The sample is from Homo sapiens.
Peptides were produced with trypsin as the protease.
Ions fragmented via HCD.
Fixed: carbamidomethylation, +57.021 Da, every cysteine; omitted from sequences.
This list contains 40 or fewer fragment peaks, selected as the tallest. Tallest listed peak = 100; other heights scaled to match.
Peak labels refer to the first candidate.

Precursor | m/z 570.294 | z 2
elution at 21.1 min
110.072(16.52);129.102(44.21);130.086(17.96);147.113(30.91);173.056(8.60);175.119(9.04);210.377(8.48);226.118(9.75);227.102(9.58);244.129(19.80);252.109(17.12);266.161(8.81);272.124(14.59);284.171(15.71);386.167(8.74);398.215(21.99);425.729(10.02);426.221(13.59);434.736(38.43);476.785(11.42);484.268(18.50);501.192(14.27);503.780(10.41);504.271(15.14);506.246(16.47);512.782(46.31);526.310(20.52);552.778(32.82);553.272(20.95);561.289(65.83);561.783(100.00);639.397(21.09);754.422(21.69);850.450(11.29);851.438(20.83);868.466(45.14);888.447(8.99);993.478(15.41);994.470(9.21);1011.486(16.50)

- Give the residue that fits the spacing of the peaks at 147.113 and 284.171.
  The residue matching the gap of 137.058 is histidine (H), residue mass 137.059.

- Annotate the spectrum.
  147.113 y1 +K; 284.171 y2 +H; 398.215 y3 +N; 526.310 y4 +K; 639.397 y5 +I; 754.422 y6 +D; 868.466 y7 +N; 434.736 y7^2; 484.268 y8^2 +V; 512.782 y9^2 +G; 173.056 b2 +N[Deamidated]G; 272.124 b3 +V; 386.167 b4 +N; 501.192 b5 +D; 993.478 b9; 129.102 y1-H2O; 130.086 y1-NH3; 266.161 y2-H2O; 850.450 y7-H2O; 851.438 y7-NH3; 425.729 y7-H2O^2; 426.221 y7-NH3^2; 503.780 y9-H2O^2; 504.271 y9-NH3^2; 244.129 a3; 561.289 p-H2O^2; 561.783 p-NH3^2; 252.109 int. NH; 110.072 immonium H

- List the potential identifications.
  #1 N[Deamidated]GVNDIKNHK (confidence 99%)

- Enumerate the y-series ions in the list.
  y1, y2, y3, y4, y5, y6, y7, y8 and y9.

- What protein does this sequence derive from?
  cAMP-dependent protein kinase catalytic subunit alpha (PRKACA, P17612), residues 287 to 296.

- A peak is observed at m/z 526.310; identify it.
  At m/z 526.310: y4, corresponding to the last 4 residues (KNHK), charge 1+.

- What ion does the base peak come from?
  The ion p-NH3^2 gives the peak at m/z 561.783; it corresponds to the whole peptide after loss of ammonia.